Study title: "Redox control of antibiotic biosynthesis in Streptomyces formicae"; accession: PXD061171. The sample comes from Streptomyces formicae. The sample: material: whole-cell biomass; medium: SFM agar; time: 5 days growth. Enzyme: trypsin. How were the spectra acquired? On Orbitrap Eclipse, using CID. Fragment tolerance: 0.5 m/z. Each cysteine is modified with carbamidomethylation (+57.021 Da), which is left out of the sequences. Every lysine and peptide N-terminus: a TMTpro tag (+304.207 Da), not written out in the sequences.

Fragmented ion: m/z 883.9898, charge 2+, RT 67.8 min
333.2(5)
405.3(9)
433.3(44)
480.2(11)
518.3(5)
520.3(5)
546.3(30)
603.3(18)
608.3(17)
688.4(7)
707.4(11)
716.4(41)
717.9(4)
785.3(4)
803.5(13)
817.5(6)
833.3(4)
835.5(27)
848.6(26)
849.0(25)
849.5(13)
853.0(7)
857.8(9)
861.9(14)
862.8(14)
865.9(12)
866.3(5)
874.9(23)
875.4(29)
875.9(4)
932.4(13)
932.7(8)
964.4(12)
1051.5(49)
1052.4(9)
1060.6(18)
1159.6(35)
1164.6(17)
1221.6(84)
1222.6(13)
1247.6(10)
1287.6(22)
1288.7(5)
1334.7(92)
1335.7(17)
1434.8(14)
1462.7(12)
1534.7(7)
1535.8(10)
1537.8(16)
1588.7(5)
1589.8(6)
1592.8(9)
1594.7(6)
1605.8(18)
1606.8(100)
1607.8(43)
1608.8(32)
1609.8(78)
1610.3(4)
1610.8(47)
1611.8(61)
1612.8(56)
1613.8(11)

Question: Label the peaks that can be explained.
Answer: 333.2 (y3), 480.2 (y4), 608.3 (y5), 707.4 (y6), 835.5 (y7), 964.4 (y8), 1051.5 (y9), 1164.6 (y10), 1221.6 (y11), 1334.7 (y12), 433.3 (b1), 546.3 (b2), 603.3 (b3), 716.4 (b4), 803.5 (b5), 932.4 (b6), 1060.6 (b7), 1159.6 (b8), 1287.6 (b9), 1434.8 (b10), 1535.8 (b11), 1592.8 (b12), 817.5 (y7-18), 785.3 (b5-18), 405.3 (a1), 518.3 (a2), 688.4 (a4), 874.9 (prec-18(2+)), 1052.4 (y9 iso1), 1222.6 (y11 iso1), 1288.7 (b9 iso1), 1335.7 (y12 iso1)

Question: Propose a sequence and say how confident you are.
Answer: QLGLSEQVQFTGR
ID confidence: 0.99

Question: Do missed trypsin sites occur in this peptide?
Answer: None were missed.

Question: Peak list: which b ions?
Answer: b1, b2, b3, b4, b5, b6, b7, b8, b9, b10, b11 and b12.

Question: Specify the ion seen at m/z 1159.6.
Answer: What appears at m/z 1159.6 is b8, namely the first 8 residues (QLGLSEQV), charge 1+.